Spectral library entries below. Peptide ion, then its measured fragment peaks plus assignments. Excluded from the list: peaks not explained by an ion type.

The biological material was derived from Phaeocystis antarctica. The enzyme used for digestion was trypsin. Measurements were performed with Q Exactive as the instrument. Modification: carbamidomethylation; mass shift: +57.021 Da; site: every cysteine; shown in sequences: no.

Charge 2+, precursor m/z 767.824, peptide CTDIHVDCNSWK
110.071|76.4 "imm H"
129.102|81.0 "y1-H2O"
130.086|36.2 "y1-NH3"
133.043|27.4 "a1"
147.112|65.5 "y1"
159.091|93.0 "imm W"
234.090|34.4 "a2"
251.150|10.2 "IH internal"
262.085|14.4 "b2"
333.190|25.6 "y2"
359.101|28.1 "b3-H2O"
377.111|100.0 "b3"
523.227|27.9 "y8++"
627.250|34.5 "b5"
809.326|33.0 "y6"
908.388|59.7 "y7"
1045.444|58.4 "y8"
P(correct): 99%

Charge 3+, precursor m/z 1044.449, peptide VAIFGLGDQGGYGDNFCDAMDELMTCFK
245.075|11.0 "DE internal"
276.065|19.6 "CD internal"
280.112|13.8 "FC-CO internal"
284.197|36.3 "b3"
294.181|38.2 "y2"
308.106|9.6 "FC internal"
318.181|12.7 "IFG internal"
347.101|26.1 "CDA internal"
375.204|10.8 "FGLG internal"
376.115|9.7 "MDE internal"
389.217|16.1 "AIFG internal"
403.271|10.7 "a4"
423.133|11.4 "FCD internal"
431.266|9.2 "b4"
434.169|10.2 "GDNF internal"
454.212|66.2 "y3"
460.292|15.0 "a5"
488.287|25.7 "b5"
555.260|100.0 "y4"
573.377|11.5 "a6"
601.371|19.2 "b6"
686.300|69.7 "y5"
799.385|41.4 "y6"
901.475|10.1 "b9"
910.418|10.4 "y7-H2O"
928.427|38.5 "y7"
1174.496|52.9 "y9"
1178.589|12.0 "b12"
1245.532|34.3 "y10"
1360.560|49.1 "y11"
1520.589|38.6 "y12"
P(correct): 99%

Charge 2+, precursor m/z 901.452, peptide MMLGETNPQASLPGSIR
171.113|6.7 "LG internal"
175.119|14.7 "y1"
187.071|6.9 "GE internal"
201.123|7.6 "SL internal"
216.098|9.3 "TN internal"
226.118|7.1 "PQ internal"
235.094|14.0 "a2"
263.088|23.3 "b2"
300.155|8.5 "LGE internal"
512.284|7.0 "y5-NH3"
529.310|63.5 "y5"
642.393|11.3 "y6"
729.429|21.6 "y7"
800.467|15.8 "y8"
928.526|6.1 "y9"
1008.557|6.4 "y10-NH3"
1025.573|100.0 "y10"
1139.610|21.6 "y11"
1240.662|22.0 "y12"
1426.732|17.9 "y14"
1539.799|7.3 "y15"
P(correct): 99%